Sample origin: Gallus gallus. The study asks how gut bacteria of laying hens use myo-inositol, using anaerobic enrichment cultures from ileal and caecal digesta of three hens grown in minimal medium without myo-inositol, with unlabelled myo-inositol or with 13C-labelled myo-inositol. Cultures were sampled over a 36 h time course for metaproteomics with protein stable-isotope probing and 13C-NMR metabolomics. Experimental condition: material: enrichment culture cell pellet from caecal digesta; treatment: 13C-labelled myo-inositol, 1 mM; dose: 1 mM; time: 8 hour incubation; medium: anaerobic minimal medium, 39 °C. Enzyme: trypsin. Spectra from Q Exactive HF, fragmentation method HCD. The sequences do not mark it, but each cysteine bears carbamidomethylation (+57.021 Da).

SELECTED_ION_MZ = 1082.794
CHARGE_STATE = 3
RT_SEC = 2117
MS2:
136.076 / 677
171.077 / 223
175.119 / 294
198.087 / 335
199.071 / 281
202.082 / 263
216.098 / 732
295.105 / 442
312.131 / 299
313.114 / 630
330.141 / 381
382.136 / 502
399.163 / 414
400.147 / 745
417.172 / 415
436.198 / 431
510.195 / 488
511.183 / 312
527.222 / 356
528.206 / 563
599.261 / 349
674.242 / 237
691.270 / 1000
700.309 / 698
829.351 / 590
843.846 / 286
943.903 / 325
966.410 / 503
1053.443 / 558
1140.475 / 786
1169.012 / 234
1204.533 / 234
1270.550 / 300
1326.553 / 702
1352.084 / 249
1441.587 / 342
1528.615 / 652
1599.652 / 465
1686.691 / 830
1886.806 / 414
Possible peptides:
* QSNSQYMASSYLSLSASDWSSHETYTCR | 0.99
Mods: only the fixed ones | Formula: C136H200N38O51S2 | Monoisotopic mass: 3245.3666 Da | Stretches of unproven order: Q1-S2, Q5-M7, S9-L12, S13-L14, T26-C27
Annotated peaks: b6-NH3 at 691.270, y14 at 1686.691, y9 at 1140.475, b4-NH3 at 400.147, b2 at 216.098, y10 at 1326.553, y5 at 700.309, imm Y at 136.076, y12 at 1528.615, b3-NH3 at 313.114, y6 at 829.351, b5-NH3 at 528.206, y8 at 1053.443, y7 at 966.410, y13 at 1599.652, y3 at 436.198, b4 at 417.172, b4-H2O at 399.163, y16 at 1886.806, b3 at 330.141, y8^2 at 527.222, y4 at 599.261, y11 at 1441.587, b2-H2O at 198.087, y16^2 at 943.903, b3-H2O at 312.131, y1 at 175.119, y14^2 at 843.846, b2-NH3 at 199.071, int SN at 202.082, y20^2 at 1169.012, y21^2 at 1204.533